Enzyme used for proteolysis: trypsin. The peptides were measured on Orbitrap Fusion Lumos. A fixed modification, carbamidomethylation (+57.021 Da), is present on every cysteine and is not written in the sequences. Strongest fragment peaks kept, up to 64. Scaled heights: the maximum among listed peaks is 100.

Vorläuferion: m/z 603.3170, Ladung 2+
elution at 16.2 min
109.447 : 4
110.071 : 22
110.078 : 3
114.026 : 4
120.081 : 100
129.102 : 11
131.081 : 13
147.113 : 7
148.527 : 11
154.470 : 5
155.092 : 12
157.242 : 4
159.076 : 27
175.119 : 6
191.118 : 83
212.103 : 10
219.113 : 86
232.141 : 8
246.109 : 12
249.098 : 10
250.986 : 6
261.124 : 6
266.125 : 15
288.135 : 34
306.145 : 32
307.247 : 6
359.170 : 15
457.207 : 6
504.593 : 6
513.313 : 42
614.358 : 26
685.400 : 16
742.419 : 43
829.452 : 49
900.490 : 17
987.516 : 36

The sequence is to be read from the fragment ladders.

A precursor at m/z 603.3170 with charge 2+ means a neutral mass of 1204.619 Da.

The y series goes from the C-terminus, and its starting value is water plus a proton (19.018):
y1 175.119: +156.101 = R
y2 232.141: +57.022 = G
y ion 513.313: +281.172 = a stretch that the mass alone does not identify
y ion 614.358: +101.045 = T
y ion 685.400: +71.042 = A
y ion 742.419: +57.019 = G
y ion 829.452: +87.033 = S
y ion 900.490: +71.038 = A
y ion 987.516: +87.026 = S
Subtracting the last y ion from MH+: 218.11 = a gap, perhaps A + F

Stepping through the b ions from the N-terminus, beginning from a proton (1.007):
b2 219.113: +218.106 = a gap, perhaps A + F
b3 306.145: +87.032 = S

Result: [218.106]SASGAT[281.172]GR, incomplete where a mass is shown.

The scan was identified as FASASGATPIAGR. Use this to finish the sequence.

218.106 = FA (calculated 218.106)
281.172 = PIA (calculated 281.174)
Calculated mass 1204.620 Da; observed 1204.619 Da.

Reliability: 0.99
Peak assignments: 120.081 is imm(F), 131.081 is AS-CO internal, 159.076 is AS internal, 175.119 is y1, 191.118 is a2, 219.113 is b2, 232.141 is y2, 246.109 is SAS internal, 288.135 is b3-H2O, 306.145 is b3, 359.170 is b4-H2O, 513.313 is y5, 614.358 is y6, 685.400 is y7, 742.419 is y8, 829.452 is y9, 900.490 is y10, 987.516 is y11